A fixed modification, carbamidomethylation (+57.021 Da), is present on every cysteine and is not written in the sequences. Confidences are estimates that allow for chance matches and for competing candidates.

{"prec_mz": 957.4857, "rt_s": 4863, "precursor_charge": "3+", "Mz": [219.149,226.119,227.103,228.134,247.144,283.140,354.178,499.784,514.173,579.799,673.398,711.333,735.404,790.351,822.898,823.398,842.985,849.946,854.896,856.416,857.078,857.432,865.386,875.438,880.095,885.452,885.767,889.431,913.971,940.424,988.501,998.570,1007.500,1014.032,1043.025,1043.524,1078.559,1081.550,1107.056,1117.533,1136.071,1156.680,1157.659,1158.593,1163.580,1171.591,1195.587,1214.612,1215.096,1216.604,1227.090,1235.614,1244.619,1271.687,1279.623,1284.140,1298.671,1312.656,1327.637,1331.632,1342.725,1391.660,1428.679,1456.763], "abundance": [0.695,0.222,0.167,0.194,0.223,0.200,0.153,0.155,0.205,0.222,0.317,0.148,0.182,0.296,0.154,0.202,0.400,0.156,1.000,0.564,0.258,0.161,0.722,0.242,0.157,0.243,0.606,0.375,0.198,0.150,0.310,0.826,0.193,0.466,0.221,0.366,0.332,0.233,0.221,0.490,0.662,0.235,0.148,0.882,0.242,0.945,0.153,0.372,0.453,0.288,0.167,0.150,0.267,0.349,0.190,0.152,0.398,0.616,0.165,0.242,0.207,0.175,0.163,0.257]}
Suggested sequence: FVGPQADEISEQLNAICPLDKLQER [99%]
Modified residues: only the fixed ones
Calculated monoisotopic mass: 2869.4280 Da
Matched intensity: 44%
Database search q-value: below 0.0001
Taxon: Nasonia vitripennis
Observed mass: 2869.435 Da
Residues whose order the peaks leave open: F1-V2, G3-P4, I9-S10, E11-L13, P18-D20, L22-Q23, E24-R25
Labelled peaks:
673.398: y5
998.570: y8
499.784: y8++
1158.593: y9
579.799: y9++
1271.687: y10
1342.725: y11
1456.763: y12
913.971: y15++
1014.032: y17++
1078.559: y18++
1136.071: y19++
1171.591: y20++
1235.614: y21++
1312.656: y23++
875.438: y23+++
247.144: b2
1163.580: b21++
1284.140: b23++
1227.090: y21-NH3++
219.149: a2
226.119: internal PQ
228.134: internal LN
283.140: internal GPQ
354.178: internal GPQA

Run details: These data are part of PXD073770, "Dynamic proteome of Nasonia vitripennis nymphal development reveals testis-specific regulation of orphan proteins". This one is from Nasonia vitripennis. Protein cleavage by trypsin. Acquired on Q Exactive HF.